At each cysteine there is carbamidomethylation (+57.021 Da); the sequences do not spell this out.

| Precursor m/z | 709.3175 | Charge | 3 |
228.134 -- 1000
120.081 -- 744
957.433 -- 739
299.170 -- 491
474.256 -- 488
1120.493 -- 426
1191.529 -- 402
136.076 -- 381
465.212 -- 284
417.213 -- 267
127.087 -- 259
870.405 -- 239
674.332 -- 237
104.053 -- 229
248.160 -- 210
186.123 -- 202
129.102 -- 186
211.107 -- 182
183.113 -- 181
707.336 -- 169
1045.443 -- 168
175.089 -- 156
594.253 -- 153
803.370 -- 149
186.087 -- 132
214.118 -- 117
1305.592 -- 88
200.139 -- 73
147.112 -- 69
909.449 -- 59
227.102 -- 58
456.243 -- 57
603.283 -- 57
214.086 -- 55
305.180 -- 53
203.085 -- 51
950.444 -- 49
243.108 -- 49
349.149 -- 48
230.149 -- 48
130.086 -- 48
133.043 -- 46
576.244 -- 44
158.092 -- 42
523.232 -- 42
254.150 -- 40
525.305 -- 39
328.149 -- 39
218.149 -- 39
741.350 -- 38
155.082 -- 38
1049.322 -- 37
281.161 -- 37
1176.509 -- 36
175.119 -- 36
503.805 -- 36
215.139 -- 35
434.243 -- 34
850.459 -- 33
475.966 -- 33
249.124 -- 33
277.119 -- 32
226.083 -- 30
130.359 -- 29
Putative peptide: AMNQEKDLDMFEAEPETK
How sure: 0.90
Modified residues: none
Calculated mass: 2124.9344 Da
Error: -1.7 ppm
Share of listed intensity explained: 30%
Bond coverage: 8 of 17
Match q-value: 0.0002
Neutral mass: 2124.931 Da
Ion assignments: 147.11 is y1; 248.16 is y2; 474.26 is y4; 674.33 is y6; 803.37 is y7; 950.44 is y8; 203.09 is b2; 1045.44 is b9; 523.23 is b9^2; 1176.51 is b10; 129.10 is y1-H2O; 130.09 is y1-NH3; 230.15 is y2-H2O; 456.24 is y4-H2O; 175.09 is a2; 328.15 is int PET; 104.05 is imm M; 120.08 is imm F
Probably co-isolated: INAYSYLECSAK, 2+, precursor 709.83. Ions: 218.15 is y2; 228.13 is b2; 299.17 is b3; 305.18 is y3; 465.21 is y4; 594.25 is y5; 707.34 is y6; 870.41 is y7; 957.43 is y8; 1120.49 is y9; 1191.53 is y10

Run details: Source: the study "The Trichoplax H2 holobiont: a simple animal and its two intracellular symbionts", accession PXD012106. Origin (species): Trichoplax sp. H2. enzyme=trypsin. Peptides were fragmented with HCD and the spectra were recorded on Q Exactive.